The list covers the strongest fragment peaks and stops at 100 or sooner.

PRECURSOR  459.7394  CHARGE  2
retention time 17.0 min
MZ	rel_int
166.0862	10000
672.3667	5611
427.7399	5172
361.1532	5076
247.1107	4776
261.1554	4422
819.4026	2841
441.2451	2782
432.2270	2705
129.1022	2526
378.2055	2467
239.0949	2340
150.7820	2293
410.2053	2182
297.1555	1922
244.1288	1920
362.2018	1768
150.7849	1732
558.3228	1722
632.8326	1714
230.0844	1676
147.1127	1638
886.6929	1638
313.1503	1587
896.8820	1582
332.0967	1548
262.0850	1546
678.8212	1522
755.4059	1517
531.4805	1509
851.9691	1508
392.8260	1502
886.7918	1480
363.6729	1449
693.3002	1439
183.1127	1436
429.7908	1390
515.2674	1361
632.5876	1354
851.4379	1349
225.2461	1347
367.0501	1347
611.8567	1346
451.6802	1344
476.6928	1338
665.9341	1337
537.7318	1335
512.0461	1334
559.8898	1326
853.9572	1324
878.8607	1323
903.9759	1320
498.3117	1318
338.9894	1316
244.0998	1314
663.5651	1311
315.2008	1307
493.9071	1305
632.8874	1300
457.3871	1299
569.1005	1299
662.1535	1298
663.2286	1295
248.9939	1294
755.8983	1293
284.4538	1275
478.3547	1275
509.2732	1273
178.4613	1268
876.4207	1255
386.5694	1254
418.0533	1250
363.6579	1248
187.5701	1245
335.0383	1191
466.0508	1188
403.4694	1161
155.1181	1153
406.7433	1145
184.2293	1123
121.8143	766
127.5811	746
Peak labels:
672.3667,y6
427.7399,precursor-CH4SO++
361.1532,b3
247.1107,b2
261.1554,y2
819.4026,y7
441.2451,y4-H2O
129.1022,y1-H2O
378.2055,y7-CH4SO++
410.2053,y7++
297.1555,b3-CH4SO
244.1288,y2-NH3
362.2018,y3
558.3228,y5
147.1127,y1
313.1503,int PTN
755.4059,y7-CH4SO
183.1127,b2-CH4SO
Rank 1: VM[Oxidation]NVPTNK
Est. probability: 99%
Alternatives: n/a
Modified residues: oxidation on M2
Theoretical neutral mass: 917.4641 Da
Bonds covered: 6 of 7
Taxon: Chlamydomonas reinhardtii
Neutral mass: 917.464 Da

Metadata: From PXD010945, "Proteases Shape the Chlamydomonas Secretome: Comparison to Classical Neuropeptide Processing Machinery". Sample from Chlamydomonas reinhardtii. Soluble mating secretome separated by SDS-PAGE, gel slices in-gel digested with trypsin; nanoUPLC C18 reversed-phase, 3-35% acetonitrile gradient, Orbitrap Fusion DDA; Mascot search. Digested with trypsin. The instrument in this experiment was Orbitrap Fusion.